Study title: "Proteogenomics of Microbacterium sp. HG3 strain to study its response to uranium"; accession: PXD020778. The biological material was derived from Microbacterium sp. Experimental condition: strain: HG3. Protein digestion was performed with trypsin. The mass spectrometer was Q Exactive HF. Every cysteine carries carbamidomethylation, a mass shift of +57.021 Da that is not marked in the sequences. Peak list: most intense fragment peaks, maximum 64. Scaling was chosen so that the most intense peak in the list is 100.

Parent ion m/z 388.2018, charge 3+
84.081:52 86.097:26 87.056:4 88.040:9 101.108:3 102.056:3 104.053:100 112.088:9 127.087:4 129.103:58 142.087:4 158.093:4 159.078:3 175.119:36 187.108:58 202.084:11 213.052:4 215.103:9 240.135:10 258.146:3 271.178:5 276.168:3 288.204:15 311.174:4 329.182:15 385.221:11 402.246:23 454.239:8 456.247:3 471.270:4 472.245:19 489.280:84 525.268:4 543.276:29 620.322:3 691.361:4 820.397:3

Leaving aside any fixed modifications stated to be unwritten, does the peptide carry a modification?
None.

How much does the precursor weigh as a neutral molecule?
Take the m/z, subtract 1.00728, multiply what remains by 3, and you get 1161.584 Da.

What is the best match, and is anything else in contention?
DVKEAMSNLR, probability 99%

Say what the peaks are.
84.081,imm(K-NH3)
86.097,imm(L/I)
87.056,imm(N)
88.040,a1
101.108,imm(K)
102.056,imm(E)
104.053,imm(M)
112.088,imm(R-NH3)
158.093,y1-NH3
175.119,y1
187.108,a2
202.084,internal SN
215.103,b2
240.135,internal KE-H2O
258.146,internal KE
271.178,y2-NH3
288.204,y2
311.174,internal KEA-H2O
329.182,internal KEA
385.221,y3-NH3
402.246,y3
454.239,b4-H2O
471.270,y4-H2O
472.245,b4
489.280,y4
525.268,b5-H2O
543.276,b5
620.322,y5
691.361,y6
820.397,y7

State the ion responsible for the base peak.
The identity of the m/z 104.053 peak is imm(M): the immonium ion of methionine.